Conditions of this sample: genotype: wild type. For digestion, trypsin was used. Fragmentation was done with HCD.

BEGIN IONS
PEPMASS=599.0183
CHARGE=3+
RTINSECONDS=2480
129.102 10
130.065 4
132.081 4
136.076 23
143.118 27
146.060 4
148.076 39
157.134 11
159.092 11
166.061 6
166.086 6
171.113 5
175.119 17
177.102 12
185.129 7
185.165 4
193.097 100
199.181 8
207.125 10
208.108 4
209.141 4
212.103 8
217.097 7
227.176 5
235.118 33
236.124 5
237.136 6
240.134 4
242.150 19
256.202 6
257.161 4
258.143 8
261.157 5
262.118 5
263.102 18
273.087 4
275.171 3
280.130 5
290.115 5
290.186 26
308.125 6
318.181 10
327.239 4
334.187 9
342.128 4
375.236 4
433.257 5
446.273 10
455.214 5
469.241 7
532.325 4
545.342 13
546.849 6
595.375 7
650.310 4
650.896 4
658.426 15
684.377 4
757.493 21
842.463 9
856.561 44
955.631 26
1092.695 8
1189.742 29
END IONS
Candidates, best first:
1) [Carbamidomethyl]-YSGLQPHVVVLVATVR [40%]
2) none of these [60%]
Marked peaks:
  175.12 y1 +R
  375.24 y3 +TV
  446.27 y4 +A
  545.34 y5 +V
  658.43 y6 +L
  757.49 y7 +V
  856.56 y8 +V
  955.63 y9 +V
  1092.70 y10 +H
  546.85 y10^2
  1189.74 y11 +P
  595.38 y11^2
  308.13 b2 +[Carbamidomethyl]-YS
  257.16 y2-NH3
  650.90 y12-NH3^2
  290.12 b2-H2O
  193.10 a1
  280.13 a2
  143.12 internal GL-CO
  171.11 internal GL
  207.13 internal PH-CO
  209.14 internal HV-CO
  235.12 internal PH
  237.14 internal HV
  240.13 internal SGL-H2O
  242.15 internal LQ
  258.14 internal SGL
  334.19 internal PHV
  433.26 internal PHVV
  532.33 internal PHVVV
  136.08 Y immonium
  236.12 internal PH 13C